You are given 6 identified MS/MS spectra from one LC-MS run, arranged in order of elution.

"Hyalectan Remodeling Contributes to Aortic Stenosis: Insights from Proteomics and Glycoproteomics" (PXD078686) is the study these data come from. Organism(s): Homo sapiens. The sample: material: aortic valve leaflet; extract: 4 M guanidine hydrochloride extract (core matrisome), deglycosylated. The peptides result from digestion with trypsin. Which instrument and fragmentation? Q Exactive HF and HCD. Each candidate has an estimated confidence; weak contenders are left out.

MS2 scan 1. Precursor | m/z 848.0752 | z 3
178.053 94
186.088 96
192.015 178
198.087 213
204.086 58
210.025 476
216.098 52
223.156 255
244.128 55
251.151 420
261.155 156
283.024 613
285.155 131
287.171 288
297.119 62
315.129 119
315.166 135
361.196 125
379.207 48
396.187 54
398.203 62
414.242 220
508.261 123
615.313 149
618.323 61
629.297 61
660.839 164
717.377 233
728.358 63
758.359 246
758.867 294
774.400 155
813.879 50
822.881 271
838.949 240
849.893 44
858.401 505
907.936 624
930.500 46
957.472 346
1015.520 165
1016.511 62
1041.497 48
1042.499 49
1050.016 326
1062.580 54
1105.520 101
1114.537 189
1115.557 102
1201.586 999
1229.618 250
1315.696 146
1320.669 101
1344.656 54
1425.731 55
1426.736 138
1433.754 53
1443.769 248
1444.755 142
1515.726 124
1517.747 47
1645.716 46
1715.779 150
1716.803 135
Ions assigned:
  717.377 y7
  930.500 y9
  1229.618 y14
  615.313 y14^2+
  1344.656 y15
  1515.726 y17
  758.359 y17^2+
  822.881 y18^2+
  1715.779 y19
  858.401 y19^2+
  907.936 y20^2+
  957.472 y21^2+
  1050.016 y23^2+
  1114.537 y24^2+
  216.098 b3
  315.166 b4
  629.297 b7
  728.358 b8
  813.879 y18-H2O^2+
  849.893 y19-NH3^2+
  1041.497 y23-NH3^2+
  1105.520 y24-H2O^2+
  198.087 b3-H2O
  287.171 a4
  186.088 internal GGA
  244.128 internal SGV
  285.155 internal GQV
  297.119 internal EGQ-H2O
  315.129 internal EGQ
  758.867 y17^2+ 13C
Possible sequences:
#1 ASGVEGQVVAEGNDGGGGAGRPSLGSEK (strong)
PTMs: none
Molecular formula: C102H168N34O42
Matched intensity: 47%
Cleavages seen: 12 of 27
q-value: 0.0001
Order taken from the database: A1-G3, G6-Q7, G12-N13, G15-A19, G20-R21, P22-K28

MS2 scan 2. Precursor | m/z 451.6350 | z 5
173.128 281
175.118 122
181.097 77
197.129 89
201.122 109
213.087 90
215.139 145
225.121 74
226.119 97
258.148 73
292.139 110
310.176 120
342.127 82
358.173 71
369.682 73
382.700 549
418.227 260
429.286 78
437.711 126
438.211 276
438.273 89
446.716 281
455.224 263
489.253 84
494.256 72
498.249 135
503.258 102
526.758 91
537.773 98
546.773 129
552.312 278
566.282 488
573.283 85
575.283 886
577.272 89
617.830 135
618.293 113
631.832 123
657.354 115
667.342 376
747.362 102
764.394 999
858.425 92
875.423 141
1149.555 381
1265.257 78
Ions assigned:
  310.176 y2
  438.273 y3
  552.312 y4
  667.342 y5
  764.394 y6
  382.700 y6^2+
  197.129 b2
  747.362 y6-NH3
  875.423 y7-H2O
  292.139 internal PGH
  342.127 internal EPD
  358.173 internal DNK
  455.224 internal PDNK
  618.293 internal PDNKY
Possible sequences:
#1 VPGHEDRVTISGLEPDNKYK (strong)
PTMs: none
Molecular formula: C98H156N28O33
Matched intensity: 39%
Cleavages seen: 6 of 19
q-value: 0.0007
Order taken from the database: V1-P2, G3-E14, Y19-K20

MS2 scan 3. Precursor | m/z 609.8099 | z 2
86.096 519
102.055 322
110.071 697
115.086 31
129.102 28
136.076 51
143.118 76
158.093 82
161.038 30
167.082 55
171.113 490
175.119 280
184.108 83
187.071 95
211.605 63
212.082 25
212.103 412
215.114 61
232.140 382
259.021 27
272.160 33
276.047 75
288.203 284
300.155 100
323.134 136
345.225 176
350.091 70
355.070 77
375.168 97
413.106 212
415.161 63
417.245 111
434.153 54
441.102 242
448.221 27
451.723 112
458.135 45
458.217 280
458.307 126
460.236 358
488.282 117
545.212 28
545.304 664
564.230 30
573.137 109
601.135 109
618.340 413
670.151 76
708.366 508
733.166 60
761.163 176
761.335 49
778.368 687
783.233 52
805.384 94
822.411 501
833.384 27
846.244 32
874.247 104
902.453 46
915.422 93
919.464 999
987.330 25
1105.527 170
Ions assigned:
  175.119 y1
  288.203 y2
  417.245 y3
  488.282 y4
  545.304 y5
  708.366 y6
  822.411 y7
  919.464 y8
  460.236 y8^2+
  1105.527 y10
  171.113 b2
  300.155 b3
  158.093 y1-NH3
  805.384 y7-NH3
  451.723 y8-NH3^2+
  143.118 a2
  272.160 a3
  184.108 internal PN-CO
  187.071 internal GE
  212.103 internal PN
  375.168 internal PNY
  86.096 L/I immonium
  102.055 E immonium
  136.076 Y immonium
Possible sequences:
#1 LGEPNYGAEIR (very strong)
PTMs: none
Molecular formula: C53H83N15O18
Matched intensity: 56%
Cleavages seen: 10 of 10
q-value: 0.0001
Order taken from the database: none

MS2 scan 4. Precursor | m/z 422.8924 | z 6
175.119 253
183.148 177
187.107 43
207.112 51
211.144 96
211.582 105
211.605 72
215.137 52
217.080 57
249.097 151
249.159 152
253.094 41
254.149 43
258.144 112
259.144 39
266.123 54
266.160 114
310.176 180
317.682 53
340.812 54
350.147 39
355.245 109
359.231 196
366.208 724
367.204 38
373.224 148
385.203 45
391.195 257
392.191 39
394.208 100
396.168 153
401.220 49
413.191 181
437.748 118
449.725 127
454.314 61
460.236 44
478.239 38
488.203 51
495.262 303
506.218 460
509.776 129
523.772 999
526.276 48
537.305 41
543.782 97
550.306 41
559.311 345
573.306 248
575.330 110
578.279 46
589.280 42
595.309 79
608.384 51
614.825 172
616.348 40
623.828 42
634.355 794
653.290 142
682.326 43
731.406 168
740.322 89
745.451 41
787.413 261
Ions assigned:
  310.176 y2
  575.330 y4
  787.413 y6
  394.208 y6^2+
  543.782 y9^2+
  355.245 b3
  454.314 b4
  608.384 b6
  745.451 b7
  373.224 b7^2+
  437.748 b8^2+
  495.262 b9^2+
  523.772 b10^2+
  573.306 b11^2+
  623.828 b12^2+
  385.203 y6-H2O^2+
  449.725 y7-H2O^2+
  614.825 b12-H2O^2+
  254.149 internal VPG
  258.144 internal GVT
  350.147 internal PDH
  478.239 internal PDHK
Possible sequences:
#1 VVRVPGHEDGVTISGLEPDHKYK (very strong)
PTMs: none
Molecular formula: C112H178N32O35
Matched intensity: 37%
Cleavages seen: 13 of 22
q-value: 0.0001
Order taken from the database: V1-R3, P5-G6, I13-S14, G15-E17, P18-D19, H20-K21, Y22-K23

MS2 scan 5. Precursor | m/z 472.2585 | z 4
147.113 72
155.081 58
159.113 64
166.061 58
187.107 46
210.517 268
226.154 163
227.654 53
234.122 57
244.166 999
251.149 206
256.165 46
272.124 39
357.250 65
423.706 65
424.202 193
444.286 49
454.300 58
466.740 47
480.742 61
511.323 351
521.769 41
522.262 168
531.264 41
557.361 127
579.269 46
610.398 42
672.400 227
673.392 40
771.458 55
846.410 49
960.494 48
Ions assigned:
  147.113 y1
  244.166 y2
  357.250 y3
  454.300 y4
  227.654 y4^2+
  511.323 y5
  256.165 y5^2+
  226.154 y2-H2O
  155.081 internal GP
Possible sequences:
#1 RC[Carbamidomethyl]RLTPLPHEDGPLPK (strong)
PTMs: carbamidomethylation on C2
Molecular formula: C82H136N26O23S
Matched intensity: 48%
Cleavages seen: 5 of 15
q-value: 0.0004
Order taken from the database: R1-D11

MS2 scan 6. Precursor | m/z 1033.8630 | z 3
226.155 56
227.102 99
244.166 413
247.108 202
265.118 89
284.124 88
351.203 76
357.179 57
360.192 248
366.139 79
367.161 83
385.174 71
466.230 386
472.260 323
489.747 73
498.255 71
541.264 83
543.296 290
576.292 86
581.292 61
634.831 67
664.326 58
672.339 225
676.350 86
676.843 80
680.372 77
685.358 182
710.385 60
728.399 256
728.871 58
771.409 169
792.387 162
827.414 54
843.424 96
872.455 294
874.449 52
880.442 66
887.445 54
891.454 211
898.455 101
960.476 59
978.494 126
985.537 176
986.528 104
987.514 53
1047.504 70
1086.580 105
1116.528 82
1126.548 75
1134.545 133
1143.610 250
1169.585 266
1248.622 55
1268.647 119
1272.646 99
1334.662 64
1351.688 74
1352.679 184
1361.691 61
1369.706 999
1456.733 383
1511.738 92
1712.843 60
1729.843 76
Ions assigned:
  244.166 y2
  472.260 y4
  543.296 y5
  672.339 y6
  771.409 y7
  872.455 y8
  985.537 y9
  1086.580 y10
  1143.610 y11
  1272.646 y12
  1369.706 y13
  685.358 y13^2+
  1456.733 y14
  728.871 y14^2+
  265.118 b2
  728.399 b7
  843.424 b8
  1169.585 b11
  1268.647 b12
  226.155 y2-H2O
  1351.688 y13-H2O
  1352.679 y13-NH3
  676.350 y13-H2O^2+
  676.843 y13-NH3^2+
  247.108 b2-H2O
  360.192 b3-H2O
  710.385 b7-H2O
  1511.738 b15-H2O
  1712.843 b17-NH3
  227.102 internal PE
  284.124 internal PEG
  351.203 internal PPGV
  385.174 internal PEGT
  466.230 internal PPGVD
  498.255 internal PEGTL
Possible sequences:
#1 YTLPPGVDPTQVSSSLSPEGTLTVEAPMPK via the M+1 peak (strong)
PTMs: none
Molecular formula: C137H220N32O47S
Matched intensity: 74%
Cleavages seen: 17 of 29
Order taken from the database: Y1-T2, L3-V7, P9-Q11, S13-L16, P27-M28, P29-K30